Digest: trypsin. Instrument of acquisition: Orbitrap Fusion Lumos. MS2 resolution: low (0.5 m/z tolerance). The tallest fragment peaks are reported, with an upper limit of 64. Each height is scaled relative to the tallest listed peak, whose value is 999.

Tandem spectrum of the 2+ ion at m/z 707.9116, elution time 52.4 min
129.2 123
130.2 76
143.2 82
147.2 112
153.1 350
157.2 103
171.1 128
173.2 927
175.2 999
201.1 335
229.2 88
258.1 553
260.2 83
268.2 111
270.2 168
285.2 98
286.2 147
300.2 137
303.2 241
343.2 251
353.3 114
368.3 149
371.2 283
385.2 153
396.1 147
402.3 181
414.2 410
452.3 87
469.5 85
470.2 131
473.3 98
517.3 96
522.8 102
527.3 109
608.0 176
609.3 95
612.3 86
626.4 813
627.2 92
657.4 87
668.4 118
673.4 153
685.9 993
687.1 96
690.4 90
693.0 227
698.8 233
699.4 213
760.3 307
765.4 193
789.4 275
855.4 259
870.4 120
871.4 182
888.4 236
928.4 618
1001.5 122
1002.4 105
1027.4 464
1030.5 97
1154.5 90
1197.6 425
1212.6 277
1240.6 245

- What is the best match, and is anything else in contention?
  {"TVGLVYRPGSPLR": "confident, 99%"}

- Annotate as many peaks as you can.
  {"y1-H2O": 157.2, "a2": 173.2, "y1": 175.2, "b2": 201.1, "b3": 258.1, "y2-H2O": 270.2, "a4": 343.2, "b4-H2O": 353.3, "y3-NH3": 368.3, "b4": 371.2, "y3": 385.2, "b5-H2O": 452.3, "b5": 470.2, "y8(2+)": 473.3, "y9(2+)": 522.8, "y11(2+)": 608.0, "y6-NH3": 609.3, "y6": 626.4, "y6 M+1": 627.2, "y12(2+)": 657.4, "precursor-H2O(2+)": 698.8, "y7-NH3": 765.4, "b7": 789.4, "b10": 1030.5, "b12": 1240.6}

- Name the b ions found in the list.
  b2, b3, b4, b5, b7, b10 and b12.

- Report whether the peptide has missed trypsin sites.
  It has none.

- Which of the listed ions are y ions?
  y1, y3, y6, y8, y9, y11 and y12.